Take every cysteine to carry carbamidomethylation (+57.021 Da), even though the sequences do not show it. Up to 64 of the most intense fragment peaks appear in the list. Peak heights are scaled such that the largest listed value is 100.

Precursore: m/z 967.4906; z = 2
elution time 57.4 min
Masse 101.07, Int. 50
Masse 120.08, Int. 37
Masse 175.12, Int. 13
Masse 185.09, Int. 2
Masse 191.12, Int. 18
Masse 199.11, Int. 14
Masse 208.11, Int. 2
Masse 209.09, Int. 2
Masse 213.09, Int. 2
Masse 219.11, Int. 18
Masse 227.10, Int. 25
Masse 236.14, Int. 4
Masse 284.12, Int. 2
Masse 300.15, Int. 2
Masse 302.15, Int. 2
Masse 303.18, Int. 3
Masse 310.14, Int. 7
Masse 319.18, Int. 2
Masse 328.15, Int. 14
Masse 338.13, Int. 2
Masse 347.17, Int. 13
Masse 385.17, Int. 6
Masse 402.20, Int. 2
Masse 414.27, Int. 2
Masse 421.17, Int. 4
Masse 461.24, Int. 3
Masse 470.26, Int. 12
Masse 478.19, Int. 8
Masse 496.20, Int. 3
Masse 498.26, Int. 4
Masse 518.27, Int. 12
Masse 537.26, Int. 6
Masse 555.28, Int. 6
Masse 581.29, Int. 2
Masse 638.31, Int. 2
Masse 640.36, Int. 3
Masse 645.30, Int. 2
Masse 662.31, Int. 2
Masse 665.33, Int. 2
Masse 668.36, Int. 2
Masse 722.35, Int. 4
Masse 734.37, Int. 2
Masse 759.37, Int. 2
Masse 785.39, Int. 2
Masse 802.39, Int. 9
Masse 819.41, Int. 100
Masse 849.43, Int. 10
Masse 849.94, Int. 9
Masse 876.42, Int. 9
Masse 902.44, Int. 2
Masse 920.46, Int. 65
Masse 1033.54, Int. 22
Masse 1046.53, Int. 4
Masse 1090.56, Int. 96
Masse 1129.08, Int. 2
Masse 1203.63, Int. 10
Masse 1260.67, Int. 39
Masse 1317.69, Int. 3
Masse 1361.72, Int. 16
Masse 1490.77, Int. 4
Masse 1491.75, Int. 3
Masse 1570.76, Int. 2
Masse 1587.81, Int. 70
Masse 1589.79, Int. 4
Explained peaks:
819.41  y8
1090.56  y11
1587.81  y16
920.46  y9
1260.67  y13
120.08  imm. F
227.10  int PE
1033.54  y10
191.12  a2
219.11  b2
1361.72  y14
328.15  int PET
199.11  int TP
175.12  y1
347.17  b3
518.27  y5
849.43  y17-H2O 2+
1203.63  y12
802.39  y8-NH3
310.14  int PET-H2O
555.28  int PETGLG
385.17  int PETG
537.26  y11-NH3 2+
498.26  int PETGL
1490.77  y15
722.35  y7
461.24  y4
303.18  y2
785.39  y16-H2O 2+
209.09  int PE-H2O
319.18  a3
1570.76  y16-NH3
902.44  y9-H2O
302.15  int PGF
665.33  y6
Match: FAQPETGLGITPGFGGTQR, 99%
Modified residues: none; Formula: C86H132N24O27; Precursor error: -1.4 ppm; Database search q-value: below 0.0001; Protein: 3-hydroxybutyryl-CoA dehydratase (HMPREF9195_00257, A0AA87TFH5); Neutral mass: 1932.967 Da; Residues whose order the peaks leave open: F1-A2, G16-T17

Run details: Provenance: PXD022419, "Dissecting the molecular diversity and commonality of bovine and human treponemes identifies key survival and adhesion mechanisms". Experimental condition: material: cell pellet. Protein cleavage by trypsin. Instrument for these spectra: Q Exactive.